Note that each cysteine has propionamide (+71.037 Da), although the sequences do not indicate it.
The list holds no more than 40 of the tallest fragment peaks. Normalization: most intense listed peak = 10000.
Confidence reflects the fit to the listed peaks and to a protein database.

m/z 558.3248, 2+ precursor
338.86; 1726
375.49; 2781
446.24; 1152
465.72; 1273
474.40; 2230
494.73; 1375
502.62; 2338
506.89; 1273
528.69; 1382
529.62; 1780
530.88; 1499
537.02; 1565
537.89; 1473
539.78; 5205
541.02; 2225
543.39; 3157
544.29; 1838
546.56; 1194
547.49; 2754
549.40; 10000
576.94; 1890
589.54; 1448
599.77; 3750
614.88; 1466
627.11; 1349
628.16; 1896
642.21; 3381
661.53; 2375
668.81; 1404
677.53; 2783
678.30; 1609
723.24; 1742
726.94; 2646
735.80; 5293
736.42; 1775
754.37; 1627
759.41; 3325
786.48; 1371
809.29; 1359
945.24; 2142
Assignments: y3 375.49, y4 474.40, precursor-H2O²⁺ 549.40, b7 642.21, y7 759.41
Candidate: GLSVGDIVISR
Match confidence: 98%
Molecular formula: C48H86N14O16; Calculated monoisotopic mass: 1114.6346 Da; Mass error: +0.4 ppm; Intensity explained: 23%; Bonds covered: 3 of 10; Protein: adenosylhomocysteine nucleosidase (CPZ25_010860, A0A4V1GM25); Residues: 82-92; Measured neutral mass: 1114.635 Da; Residues the ladder does not order: G1-V4, G5-I7, I9-R11

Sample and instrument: Taxon: Eubacterium maltosivorans. Conditions of this sample: material: cells; time: late exponential phase. Enzyme: trypsin. How were the spectra acquired? On LTQ Orbitrap, using CID. Expect fragment mass errors of up to 0.5 m/z.